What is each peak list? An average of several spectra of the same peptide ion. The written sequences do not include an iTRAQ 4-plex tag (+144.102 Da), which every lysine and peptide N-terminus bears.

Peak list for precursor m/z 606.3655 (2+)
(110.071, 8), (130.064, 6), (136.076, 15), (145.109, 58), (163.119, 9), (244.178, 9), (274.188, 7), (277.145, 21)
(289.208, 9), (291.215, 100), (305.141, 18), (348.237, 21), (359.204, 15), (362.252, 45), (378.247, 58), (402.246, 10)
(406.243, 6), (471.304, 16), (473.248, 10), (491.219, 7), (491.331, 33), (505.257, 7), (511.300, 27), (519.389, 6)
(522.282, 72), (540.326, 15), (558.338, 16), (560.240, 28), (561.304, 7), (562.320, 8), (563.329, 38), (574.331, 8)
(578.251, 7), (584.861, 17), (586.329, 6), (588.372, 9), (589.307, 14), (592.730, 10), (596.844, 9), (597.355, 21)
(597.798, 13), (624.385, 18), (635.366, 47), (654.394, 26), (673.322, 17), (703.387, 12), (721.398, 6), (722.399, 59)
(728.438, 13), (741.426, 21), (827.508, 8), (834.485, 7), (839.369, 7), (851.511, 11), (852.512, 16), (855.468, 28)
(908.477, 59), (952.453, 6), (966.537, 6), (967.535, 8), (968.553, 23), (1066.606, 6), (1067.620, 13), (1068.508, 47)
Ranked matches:
  VINSYISK (secure)
Molecular formula: C50[13C]6H94N12[15N]2O15 | Matched intensity: 37% | Bonds covered: 7 of 7 | From protein: MATH and LRR domain-containing protein PFE0570w (PFE0570w, Q8I3Z1) | Protein's organism: Plasmodium falciparum | Order not fixed by the main ion series: none
Fragment assignments: Imm-Y at 136.076 | cleaved tag at 145.109 | b1+ at 244.178 | y1-NH3+ at 274.188 | y1+ at 291.215 | y2+ at 378.247 | b3+ at 471.304 | y3+ at 491.331 | b4-H2O+ at 540.326 | b4+ at 558.338 | prec-H2O++ at 597.355 | y4+ at 654.394 | b5-H2O+ at 703.387 | b5+ at 721.398 | y5+ at 741.426 | b6+ at 834.485 | y6+ at 855.468 | y7+ at 968.553

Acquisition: The sample material stems from Plasmodium falciparum. For these spectra the fragmentation method was HCD.